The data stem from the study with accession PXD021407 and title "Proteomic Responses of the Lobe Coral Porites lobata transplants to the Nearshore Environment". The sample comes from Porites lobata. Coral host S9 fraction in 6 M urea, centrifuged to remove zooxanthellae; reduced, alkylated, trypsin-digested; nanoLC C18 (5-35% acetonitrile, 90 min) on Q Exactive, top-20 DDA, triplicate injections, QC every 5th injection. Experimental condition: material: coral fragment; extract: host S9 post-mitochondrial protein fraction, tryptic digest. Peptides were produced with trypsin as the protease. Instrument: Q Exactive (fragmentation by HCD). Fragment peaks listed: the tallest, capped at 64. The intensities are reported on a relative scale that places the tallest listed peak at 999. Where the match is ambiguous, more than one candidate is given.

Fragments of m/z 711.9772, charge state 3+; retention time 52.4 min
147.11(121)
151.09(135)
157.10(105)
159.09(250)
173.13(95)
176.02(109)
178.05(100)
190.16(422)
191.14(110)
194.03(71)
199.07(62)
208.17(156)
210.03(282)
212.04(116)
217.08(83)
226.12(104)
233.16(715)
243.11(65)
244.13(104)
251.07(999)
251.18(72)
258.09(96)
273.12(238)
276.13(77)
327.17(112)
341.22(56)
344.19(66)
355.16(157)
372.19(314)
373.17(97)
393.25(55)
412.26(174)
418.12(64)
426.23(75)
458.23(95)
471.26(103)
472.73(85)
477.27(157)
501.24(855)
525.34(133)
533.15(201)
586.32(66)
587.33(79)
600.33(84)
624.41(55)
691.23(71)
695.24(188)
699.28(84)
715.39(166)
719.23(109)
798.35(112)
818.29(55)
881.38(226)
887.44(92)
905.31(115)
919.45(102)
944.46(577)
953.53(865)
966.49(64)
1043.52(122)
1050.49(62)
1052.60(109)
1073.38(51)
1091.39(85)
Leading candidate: VGSEPC(+57.02)C(+57.02)DWVGGDGAGHFVK (0.99)
Modifications: carbamidomethylation on C6 and carbamidomethylation on C7 | Formula: C91H132N26O30S2 | Calculated monoisotopic mass: 2132.9044 Da | Precursor mass error: +2.5 ppm | Intensity explained: 27% | Backbone bonds with an ion: 11 of 19 | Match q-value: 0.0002 | Protein match: 6-phosphogluconate dehydrogenase, decarboxylating (PLOB_00028950, A0ABN8NX24) | Taxon: Porites lobata | Order taken from the database: V1-G2, P5-D8, G12-D13, G14-A15, G16-H17, F18-V19
Annotation: 147.11 = y1, 157.10 = b2, 159.09 = Imm-W, 226.12 = b3-H2O, 244.13 = b3, 355.16 = b4-H2O, 373.17 = b4, 393.25 = y3, 418.12 = int. PC(+57.02)C(+57.02), 472.73 = y10++, 533.15 = int. PC(+57.02)C(+57.02)D, 587.33 = y5, 715.39 = y7, 719.23 = int. PC(+57.02)C(+57.02)DW, 818.29 = int. PC(+57.02)C(+57.02)DWV, 881.38 = y16++, 887.44 = y9, 905.31 = b8, 944.46 = y10, 1043.52 = y11, 1073.38 = b9-H2O, 1091.39 = b9